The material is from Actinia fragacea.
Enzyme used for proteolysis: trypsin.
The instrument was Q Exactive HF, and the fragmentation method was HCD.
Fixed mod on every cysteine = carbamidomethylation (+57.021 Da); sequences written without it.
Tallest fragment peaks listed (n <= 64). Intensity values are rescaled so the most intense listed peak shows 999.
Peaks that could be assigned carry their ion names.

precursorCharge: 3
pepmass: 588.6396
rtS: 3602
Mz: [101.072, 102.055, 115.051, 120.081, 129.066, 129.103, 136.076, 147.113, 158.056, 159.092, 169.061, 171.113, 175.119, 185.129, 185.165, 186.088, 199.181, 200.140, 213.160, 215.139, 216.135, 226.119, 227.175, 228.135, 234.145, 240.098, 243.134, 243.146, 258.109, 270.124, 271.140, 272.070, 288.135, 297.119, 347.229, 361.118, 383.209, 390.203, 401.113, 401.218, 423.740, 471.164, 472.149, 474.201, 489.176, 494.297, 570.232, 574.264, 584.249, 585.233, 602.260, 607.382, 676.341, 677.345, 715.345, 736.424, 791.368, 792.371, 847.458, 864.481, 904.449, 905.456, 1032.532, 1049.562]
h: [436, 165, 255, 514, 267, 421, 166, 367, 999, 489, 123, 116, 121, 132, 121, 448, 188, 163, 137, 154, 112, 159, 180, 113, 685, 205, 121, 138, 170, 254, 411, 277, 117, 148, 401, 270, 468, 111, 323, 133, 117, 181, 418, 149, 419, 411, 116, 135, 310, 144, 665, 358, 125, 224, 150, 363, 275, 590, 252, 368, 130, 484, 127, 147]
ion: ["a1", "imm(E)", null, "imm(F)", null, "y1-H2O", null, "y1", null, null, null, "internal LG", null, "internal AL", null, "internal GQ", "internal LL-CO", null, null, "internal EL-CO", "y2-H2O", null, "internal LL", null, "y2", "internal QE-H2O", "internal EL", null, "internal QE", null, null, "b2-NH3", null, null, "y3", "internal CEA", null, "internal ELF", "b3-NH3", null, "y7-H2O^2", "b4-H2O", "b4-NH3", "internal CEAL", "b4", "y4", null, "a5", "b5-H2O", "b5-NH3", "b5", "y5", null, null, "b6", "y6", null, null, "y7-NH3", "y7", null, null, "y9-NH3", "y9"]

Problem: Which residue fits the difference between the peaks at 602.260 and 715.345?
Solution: Subtraction gives 113.085, which matches the residue mass of leucine or isoleucine (L/I) (113.084).

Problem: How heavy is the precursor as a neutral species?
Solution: Using (m/z − 1.00728) × 3, the mass is 1762.897 Da.

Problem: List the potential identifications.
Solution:
1. QCEALLGQQELFLSK [0.99]

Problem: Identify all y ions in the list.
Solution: y1, y2, y3, y4, y5, y6, y7 and y9.